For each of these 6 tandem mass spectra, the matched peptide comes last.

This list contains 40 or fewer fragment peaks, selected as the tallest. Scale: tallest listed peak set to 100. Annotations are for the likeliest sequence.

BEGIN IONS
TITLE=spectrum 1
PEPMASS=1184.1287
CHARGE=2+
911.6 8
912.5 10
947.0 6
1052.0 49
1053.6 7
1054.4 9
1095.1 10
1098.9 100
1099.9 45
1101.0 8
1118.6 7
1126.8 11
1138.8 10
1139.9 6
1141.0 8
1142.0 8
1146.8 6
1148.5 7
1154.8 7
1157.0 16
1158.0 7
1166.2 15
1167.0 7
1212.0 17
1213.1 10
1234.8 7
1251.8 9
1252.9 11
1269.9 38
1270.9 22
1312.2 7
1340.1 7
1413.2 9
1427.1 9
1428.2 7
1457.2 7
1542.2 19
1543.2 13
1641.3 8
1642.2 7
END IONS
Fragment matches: y(11) (1098.9), y(11) M+1 (1099.9), b(11)-H2O (1138.8), b(11) (1157.0), b(11) M+1 (1158.0), y(12) (1212.0), y(12) M+1 (1213.1), b(12)-H2O (1251.8), b(12)-NH3 (1252.9), b(12) (1269.9), b(12) M+1 (1270.9), y(13) (1340.1), y(14) (1427.1), y(14) M+1 (1428.2), y(15) (1542.2), y(15) M+1 (1543.2), y(16) (1641.3), y(16) M+1 (1642.2)
Proposed sequence: GNVDEVIVDSQIPLSGVNSVIGR
Confidence: 90%
Molecular formula: C101H171N29O36

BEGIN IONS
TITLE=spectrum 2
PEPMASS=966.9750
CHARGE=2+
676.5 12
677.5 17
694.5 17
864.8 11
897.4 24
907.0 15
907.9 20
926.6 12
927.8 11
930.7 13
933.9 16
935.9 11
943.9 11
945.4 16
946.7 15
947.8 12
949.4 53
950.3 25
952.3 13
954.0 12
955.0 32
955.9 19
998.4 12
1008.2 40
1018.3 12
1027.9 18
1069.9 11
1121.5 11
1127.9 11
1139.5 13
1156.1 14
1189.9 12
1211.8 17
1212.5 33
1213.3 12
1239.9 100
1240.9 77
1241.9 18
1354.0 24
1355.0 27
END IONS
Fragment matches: b(6)-H2O (676.5), b(6)-NH3 (677.5), b(6) (694.5), y(7) (864.8), y(8) (1027.9), y(10) (1239.9), y(10) M+1 (1240.9), y(11) (1354.0)
Proposed sequence: TSYDLNPDYFSALLWK
Confidence: 90%
Molecular formula: C92H129N19O27 | Protein's organism: Selaginella moellendorffii

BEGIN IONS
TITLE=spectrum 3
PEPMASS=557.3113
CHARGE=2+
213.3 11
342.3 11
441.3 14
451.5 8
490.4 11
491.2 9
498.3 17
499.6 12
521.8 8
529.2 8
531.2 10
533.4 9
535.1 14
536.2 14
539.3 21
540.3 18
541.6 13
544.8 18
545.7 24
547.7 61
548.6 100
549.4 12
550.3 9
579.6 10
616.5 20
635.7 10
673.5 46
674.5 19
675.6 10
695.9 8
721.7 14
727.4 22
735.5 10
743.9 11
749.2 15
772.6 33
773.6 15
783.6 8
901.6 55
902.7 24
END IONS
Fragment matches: b(2) (213.3), b(3) (342.3), b(4) (441.3), y(9)^2 (451.5), b(5) (498.3), parent-H2O^2 (548.6), y(6) (616.5), y(7) (673.5), y(7) M+1 (674.5), y(8) (772.6), y(8) M+1 (773.6), y(9) (901.6), y(9) M+1 (902.7)
Proposed sequence: VLEVGPVDASK
Confidence: 90%
Molecular formula: C49H84N12O17

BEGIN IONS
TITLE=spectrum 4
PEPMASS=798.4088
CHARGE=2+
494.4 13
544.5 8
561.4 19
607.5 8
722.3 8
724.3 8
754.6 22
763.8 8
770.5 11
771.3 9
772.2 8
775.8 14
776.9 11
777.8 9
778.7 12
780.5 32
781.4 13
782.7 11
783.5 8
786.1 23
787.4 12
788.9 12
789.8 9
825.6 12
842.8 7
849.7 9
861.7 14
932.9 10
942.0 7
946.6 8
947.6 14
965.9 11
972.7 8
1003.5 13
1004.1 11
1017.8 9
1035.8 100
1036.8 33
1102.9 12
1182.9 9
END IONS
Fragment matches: y(4) (494.4), b(5)-NH3 (544.5), b(5) (561.4), y(5) (607.5), y(6) (754.6), y(7) (825.6), b(8) (842.8), b(9)-NH3 (972.7), y(9) (1035.8), y(9) M+1 (1036.8), b(10) (1102.9), y(10) (1182.9)
Proposed sequence: GIENFPLAFIGMMR
Confidence: 90%
Molecular formula: C73H114N18O18S2

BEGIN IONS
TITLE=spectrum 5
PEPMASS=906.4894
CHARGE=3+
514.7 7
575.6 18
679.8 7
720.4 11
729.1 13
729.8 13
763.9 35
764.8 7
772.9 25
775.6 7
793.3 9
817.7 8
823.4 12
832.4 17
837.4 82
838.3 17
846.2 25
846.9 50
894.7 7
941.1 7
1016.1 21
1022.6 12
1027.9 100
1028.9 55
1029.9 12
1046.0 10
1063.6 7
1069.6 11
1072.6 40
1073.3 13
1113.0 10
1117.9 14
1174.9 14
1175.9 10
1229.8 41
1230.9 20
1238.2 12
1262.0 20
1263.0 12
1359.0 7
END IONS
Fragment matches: y(9)^2 (514.7), y(5) (575.6), b(12)^2 (729.1), b(13)-H2O^2 or b(6) (763.9), y(7) (817.7), b(14)^2 (846.2), b(15)^2 (894.7), y(9) (1027.9), y(9) M+1 (1028.9), b(9) (1113.0), y(10) (1174.9), y(10) M+1 (1175.9), y(11) (1262.0), y(11) M+1 (1263.0)
Proposed sequence: LNVLHWHIVDTQSFPLEIPSFPK
Confidence: 90%
Molecular formula: C130H193N31O33

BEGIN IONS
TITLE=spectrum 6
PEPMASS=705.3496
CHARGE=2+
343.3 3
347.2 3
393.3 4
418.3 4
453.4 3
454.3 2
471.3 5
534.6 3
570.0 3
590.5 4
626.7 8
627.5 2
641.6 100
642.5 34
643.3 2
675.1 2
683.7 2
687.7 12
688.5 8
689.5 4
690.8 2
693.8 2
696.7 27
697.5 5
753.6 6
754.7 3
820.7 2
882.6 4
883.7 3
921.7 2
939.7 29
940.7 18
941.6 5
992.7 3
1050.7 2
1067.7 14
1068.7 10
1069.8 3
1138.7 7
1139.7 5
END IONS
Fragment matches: b(4) (343.3), y(3) (347.2), y(4) (418.3), b(5)-H2O (453.4), y(11)^2 (570.0), y(6) (590.5), y(12)^2 (626.7), parent-H2O^2 (696.7), y(7) (753.6), y(7) M+1 (754.7), b(8) (820.7), y(8) (882.6), y(8) M+1 (883.7), y(9) (939.7), y(9) M+1 (940.7), b(10) (992.7), y(10)-NH3 (1050.7), y(10) (1067.7), y(10) M+1 (1068.7), y(11) (1138.7), y(11) M+1 (1139.7)
Proposed sequence: GTLAQGEYTAAAEK
Confidence: 99%
Molecular formula: C60H96N16O23

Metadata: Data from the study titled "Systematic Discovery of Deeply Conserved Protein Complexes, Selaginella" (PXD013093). The material is from Selaginella moellendorffii. Protein cleavage by trypsin. The measurements were made on Orbitrap Fusion Lumos. Fragment masses are of low resolution, good to about 0.5 m/z.